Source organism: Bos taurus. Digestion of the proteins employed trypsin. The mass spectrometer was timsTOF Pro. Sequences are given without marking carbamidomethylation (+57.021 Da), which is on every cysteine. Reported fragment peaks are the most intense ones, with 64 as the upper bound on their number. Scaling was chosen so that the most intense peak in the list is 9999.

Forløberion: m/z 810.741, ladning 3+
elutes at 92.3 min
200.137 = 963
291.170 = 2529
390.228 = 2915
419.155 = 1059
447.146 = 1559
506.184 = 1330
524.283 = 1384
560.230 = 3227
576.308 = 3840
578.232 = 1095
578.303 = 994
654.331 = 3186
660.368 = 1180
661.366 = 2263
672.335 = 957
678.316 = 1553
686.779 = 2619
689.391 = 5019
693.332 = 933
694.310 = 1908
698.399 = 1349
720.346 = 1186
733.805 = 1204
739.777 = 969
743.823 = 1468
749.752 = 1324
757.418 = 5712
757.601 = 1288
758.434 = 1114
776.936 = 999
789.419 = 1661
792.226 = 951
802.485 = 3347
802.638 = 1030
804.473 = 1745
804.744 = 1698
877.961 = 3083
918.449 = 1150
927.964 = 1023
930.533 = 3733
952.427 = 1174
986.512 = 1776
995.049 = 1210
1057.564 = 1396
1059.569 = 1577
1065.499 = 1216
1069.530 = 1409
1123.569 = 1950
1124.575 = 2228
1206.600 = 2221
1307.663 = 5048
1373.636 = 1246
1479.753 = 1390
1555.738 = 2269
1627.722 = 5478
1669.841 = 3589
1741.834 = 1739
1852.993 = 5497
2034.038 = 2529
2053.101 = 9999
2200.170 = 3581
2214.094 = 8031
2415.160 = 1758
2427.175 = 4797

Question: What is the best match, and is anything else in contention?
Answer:
- DDFSLVHPLVTM[+15.9949]EQLLWVSGK, probability 99%

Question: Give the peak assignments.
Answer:
m/z 291.170: y3
m/z 390.228: y4
m/z 447.146: b4-H2O
m/z 506.184: internal TM[+15.9949]EQ
m/z 560.230: b5-H2O
m/z 576.308: y5
m/z 578.232: b5
m/z 654.331: y11 2+
m/z 689.391: y6
m/z 802.485: y7
m/z 804.744: prec-H2O 3+
m/z 927.964: b16 2+
m/z 930.533: y8
m/z 1059.569: y9
m/z 1123.569: b10
m/z 1124.575: b10 M+1
m/z 1206.600: y10
m/z 1307.663: y11
m/z 1741.834: b15
m/z 1852.993: y16
m/z 2053.101: y18
m/z 2200.170: y19